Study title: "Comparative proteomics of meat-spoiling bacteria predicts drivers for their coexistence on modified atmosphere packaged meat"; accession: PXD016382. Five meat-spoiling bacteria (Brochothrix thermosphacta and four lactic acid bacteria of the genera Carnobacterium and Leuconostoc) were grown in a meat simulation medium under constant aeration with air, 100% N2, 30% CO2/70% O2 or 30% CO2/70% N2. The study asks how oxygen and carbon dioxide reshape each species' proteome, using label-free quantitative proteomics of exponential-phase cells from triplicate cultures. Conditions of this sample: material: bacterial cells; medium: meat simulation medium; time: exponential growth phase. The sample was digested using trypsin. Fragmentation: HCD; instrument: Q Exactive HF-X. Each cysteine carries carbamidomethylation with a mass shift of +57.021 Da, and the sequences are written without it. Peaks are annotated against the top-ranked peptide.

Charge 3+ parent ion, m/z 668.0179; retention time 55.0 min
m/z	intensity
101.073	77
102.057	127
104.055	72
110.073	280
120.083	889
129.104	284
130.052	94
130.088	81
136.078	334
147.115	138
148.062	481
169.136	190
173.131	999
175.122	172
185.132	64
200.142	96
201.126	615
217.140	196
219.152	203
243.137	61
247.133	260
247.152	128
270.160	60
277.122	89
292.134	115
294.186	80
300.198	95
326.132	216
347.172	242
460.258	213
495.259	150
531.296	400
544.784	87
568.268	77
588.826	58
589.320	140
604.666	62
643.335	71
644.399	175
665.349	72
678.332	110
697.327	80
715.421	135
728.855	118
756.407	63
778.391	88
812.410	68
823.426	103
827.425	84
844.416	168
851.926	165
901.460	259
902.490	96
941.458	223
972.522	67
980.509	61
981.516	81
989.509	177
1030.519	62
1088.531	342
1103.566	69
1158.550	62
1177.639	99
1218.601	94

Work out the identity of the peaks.
101.073 = Q immonium | 102.057 = E immonium | 104.055 = M immonium | 110.073 = H immonium | 120.083 = F immonium | 173.131 = a2 | 175.122 = y1 | 185.132 = AL internal | 201.126 = b2 | 300.198 = b3 | 347.172 = y3 | 460.258 = y4 | 531.296 = y5 | 678.332 = y12(2+) | 715.421 = y7 | 728.855 = y13(2+) | 778.391 = y14(2+) | 851.926 = y15(2+) | 901.460 = y16(2+) | 972.522 = y9 | 1030.519 = b9 | 1103.566 = y10 | 1218.601 = y11

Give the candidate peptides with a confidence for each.
1. TVVFVTHDMQEALALGDR (prob. 0.99)
Another precursor seems to contribute: MGHIELAAPVSHIWYFK, 3+, precursor 667.02. Ions: 147.115 = y1 | 294.186 = y2 | 326.132 = b3 | 643.335 = y4 | 823.426 = b8 | 980.509 = y7